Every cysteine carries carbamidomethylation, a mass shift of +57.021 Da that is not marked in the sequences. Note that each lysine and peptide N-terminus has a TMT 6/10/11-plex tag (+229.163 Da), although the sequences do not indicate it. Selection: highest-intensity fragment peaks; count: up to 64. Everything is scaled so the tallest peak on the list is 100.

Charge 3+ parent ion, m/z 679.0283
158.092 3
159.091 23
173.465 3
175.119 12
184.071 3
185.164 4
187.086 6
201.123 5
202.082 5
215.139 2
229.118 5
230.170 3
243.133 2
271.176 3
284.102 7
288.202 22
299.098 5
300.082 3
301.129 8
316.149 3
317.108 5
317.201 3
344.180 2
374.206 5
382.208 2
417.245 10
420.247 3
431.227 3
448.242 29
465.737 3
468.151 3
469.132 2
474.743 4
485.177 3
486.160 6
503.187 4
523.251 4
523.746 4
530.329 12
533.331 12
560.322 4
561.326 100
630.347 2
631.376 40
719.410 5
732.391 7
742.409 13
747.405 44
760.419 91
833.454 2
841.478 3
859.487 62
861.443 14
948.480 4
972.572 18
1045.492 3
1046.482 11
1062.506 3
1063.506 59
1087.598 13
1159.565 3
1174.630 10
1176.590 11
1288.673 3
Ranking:
1. SMIWNSDLVETLELR - high, 99%
Formula: C87[13C]4H148N21[15N]O28S
Precursor mass error: -1.4 ppm
Share of listed intensity explained: 90%
Bonds covered: 14 of 14
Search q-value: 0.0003
Peak labels:
158.092 3 y1-NH3+
159.091 23 immonium W
173.465 3 ?
175.119 12 y1+
184.071 3 int(NS-H2O)
185.164 4 ?
187.086 6 ?
201.123 5 int(DL-CO)
202.082 5 int(NS)
215.139 2 int(TL)
229.118 5 int(DL)
230.170 3 tag ion
243.133 2 int(LE)
271.176 3 y2-NH3+
284.102 7 ?
288.202 22 y2+
299.098 5 int(NSD-H2O)
300.082 3 ?
301.129 8 int(WN)
316.149 3 int(SDL)
317.108 5 int(NSD)
317.201 3 b1+
344.180 2 int(ETL)
374.206 5 ?
382.208 2 ?
417.245 10 y3+
420.247 3 a2+
431.227 3 ?
448.242 29 b2+
465.737 3 ?
468.151 3 ?
469.132 2 ?
474.743 4 ?
485.177 3 ?
486.160 6 ?
503.187 4 int(WNSD)
523.251 4 ?
523.746 4 ?
530.329 12 y4+
533.331 12 a3+
560.322 4 ?
561.326 100 b3+
630.347 2 ?
631.376 40 y5+
719.410 5 a4+
732.391 7 ?
742.409 13 y6-H2O+
747.405 44 b4+
760.419 91 y6+
833.454 2 a5+
841.478 3 y7-H2O+
859.487 62 y7+
861.443 14 b5+
948.480 4 b6+
972.572 18 y8+
1045.492 3 b7-H2O+
1046.482 11 b7-NH3+
1062.506 3 ?
1063.506 59 b7+
1087.598 13 y9+
1159.565 3 b8-NH3+
1174.630 10 y10+
1176.590 11 b8+
1288.673 3 y11+

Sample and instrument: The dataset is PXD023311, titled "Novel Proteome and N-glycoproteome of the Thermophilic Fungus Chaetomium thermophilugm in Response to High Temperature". Taxonomy: Thermochaetoides thermophila. The peptides come from proteins digested with trypsin. Acquisition details: instrument Q Exactive Plus, fragmentation HCD.